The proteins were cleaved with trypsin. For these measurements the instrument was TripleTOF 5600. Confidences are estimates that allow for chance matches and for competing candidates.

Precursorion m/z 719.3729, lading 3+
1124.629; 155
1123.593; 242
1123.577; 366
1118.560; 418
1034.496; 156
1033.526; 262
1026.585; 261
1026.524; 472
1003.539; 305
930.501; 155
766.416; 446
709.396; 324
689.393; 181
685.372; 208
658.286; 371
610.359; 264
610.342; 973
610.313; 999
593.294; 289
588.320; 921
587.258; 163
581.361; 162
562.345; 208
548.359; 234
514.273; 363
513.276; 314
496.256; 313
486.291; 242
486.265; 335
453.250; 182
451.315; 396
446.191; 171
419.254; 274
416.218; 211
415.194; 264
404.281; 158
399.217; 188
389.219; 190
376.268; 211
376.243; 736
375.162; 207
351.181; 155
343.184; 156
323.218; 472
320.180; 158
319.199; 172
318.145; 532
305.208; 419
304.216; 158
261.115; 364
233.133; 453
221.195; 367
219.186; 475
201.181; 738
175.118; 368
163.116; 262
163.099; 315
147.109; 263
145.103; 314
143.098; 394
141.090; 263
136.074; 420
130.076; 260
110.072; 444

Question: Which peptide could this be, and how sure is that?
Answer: [iTRAQ8plex]-APDPYNAPPYGVPPPGSR
How sure: 0.99

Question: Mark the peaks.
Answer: 136.07 (imm Y); 175.12 (y1); 318.15 (int(PYG)); 375.16 (int(PYN)); 376.24 (b1); 415.19 (int(PPYG)); 416.22 (y4); 496.26 (y5-17); 513.28 (y5); 588.32 (b3); 593.29 (y6-17); 610.34 (y6); 685.37 (b4); 709.40 (y7); 766.42 (y8); 1026.52 (y10); 1033.53 (b7); 1123.59 (y11)

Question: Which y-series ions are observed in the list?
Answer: y1, y4, y5, y6, y7, y8, y10 and y11.